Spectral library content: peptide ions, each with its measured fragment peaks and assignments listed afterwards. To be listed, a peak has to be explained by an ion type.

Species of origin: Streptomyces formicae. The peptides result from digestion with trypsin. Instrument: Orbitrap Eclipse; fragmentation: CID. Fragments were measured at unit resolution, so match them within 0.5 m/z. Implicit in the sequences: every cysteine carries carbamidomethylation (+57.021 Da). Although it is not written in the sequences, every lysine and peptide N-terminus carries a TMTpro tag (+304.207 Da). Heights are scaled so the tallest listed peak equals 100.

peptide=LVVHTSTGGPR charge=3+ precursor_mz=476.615
377.30 11 b4 2+
386.25 2 y4
406.69 6 y8 2+
427.81 8 b5 2+
456.25 3 y9 2+
470.72 100 precursor-H2O 3+
517.41 3 b2
574.31 8 y6
575.27 1 y6 isotope
616.43 13 b3
617.34 2 b3 isotope
675.34 12 y7
676.37 3 y7 isotope
P(correct): 0.99

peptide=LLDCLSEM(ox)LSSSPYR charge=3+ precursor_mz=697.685
435.28 97 y3
436.27 15 y3 isotope
503.84 12 b6 2+
522.32 88 y4
523.28 12 y4 isotope
559.43 35 b7-H2O 2+
568.33 11 b7 2+
586.81 11 y10 2+
609.35 47 y5
632.81 43 b8-H2O 2+
641.84 100 b8 2+
646.51 11 b3
678.34 12 y6-H2O
679.40 20 y6-NH3
732.87 21 b10-H2O 2+
741.92 93 b10 2+
776.41 39 b11-H2O 2+
806.46 15 b4
809.46 22 y7
819.87 50 b12-H2O 2+
919.61 48 b5
920.50 16 b5 isotope
956.46 15 y8
1006.57 16 b6
1135.61 17 b7
P(correct): 0.99